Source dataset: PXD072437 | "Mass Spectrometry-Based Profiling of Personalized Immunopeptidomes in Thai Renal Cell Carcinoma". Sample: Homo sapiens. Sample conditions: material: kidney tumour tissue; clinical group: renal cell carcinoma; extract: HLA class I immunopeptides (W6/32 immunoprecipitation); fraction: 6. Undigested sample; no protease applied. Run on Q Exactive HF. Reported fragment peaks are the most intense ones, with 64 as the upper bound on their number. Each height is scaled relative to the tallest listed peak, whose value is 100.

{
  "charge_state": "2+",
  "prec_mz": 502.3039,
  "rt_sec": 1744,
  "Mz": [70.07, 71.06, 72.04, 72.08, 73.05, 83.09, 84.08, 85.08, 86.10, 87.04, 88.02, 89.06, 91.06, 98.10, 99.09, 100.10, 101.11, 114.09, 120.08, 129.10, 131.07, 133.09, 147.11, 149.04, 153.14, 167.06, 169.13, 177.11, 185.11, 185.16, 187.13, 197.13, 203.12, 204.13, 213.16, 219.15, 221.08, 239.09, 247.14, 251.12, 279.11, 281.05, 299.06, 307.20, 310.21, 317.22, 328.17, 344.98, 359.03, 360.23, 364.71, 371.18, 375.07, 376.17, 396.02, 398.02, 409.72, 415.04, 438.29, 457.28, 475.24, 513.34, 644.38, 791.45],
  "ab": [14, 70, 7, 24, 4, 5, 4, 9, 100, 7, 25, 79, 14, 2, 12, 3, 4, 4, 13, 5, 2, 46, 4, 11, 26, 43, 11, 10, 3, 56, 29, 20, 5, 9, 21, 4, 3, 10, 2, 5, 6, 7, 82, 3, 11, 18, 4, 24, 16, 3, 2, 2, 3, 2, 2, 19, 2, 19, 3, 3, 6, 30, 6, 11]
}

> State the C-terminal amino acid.
That is lysine (K).

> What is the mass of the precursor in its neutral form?
Take the m/z, subtract 1.00728, multiply what remains by 2, and you get 1002.593 Da.

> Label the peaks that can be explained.
70.07 imm. P, 72.08 imm. V, 84.08 imm. K-NH3, 86.10 imm. L/I, 101.11 imm. K, 120.08 imm. F, 129.10 y1-H2O, 147.11 y1, 185.16 a2, 204.13 y2, 213.16 b2, 310.21 int(PVI), 317.22 y3, 328.17 int(MPV), 360.23 b3, 376.17 int(FMP), 475.24 int(VFMP), 513.34 y5, 644.38 y6, 791.45 y7

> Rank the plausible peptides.
IVFMPVIGK, probability 99%

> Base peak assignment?
Peak m/z 86.10 -> imm. L/I: the immonium ion of leucine or isoleucine.

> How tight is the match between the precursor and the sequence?
Using the theoretical m/z of 502.3041, one obtains an error of -0.4 ppm.

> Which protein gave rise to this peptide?
Tuftelin-interacting protein 11 (TFIP11, Q9UBB9), residues 786 to 794.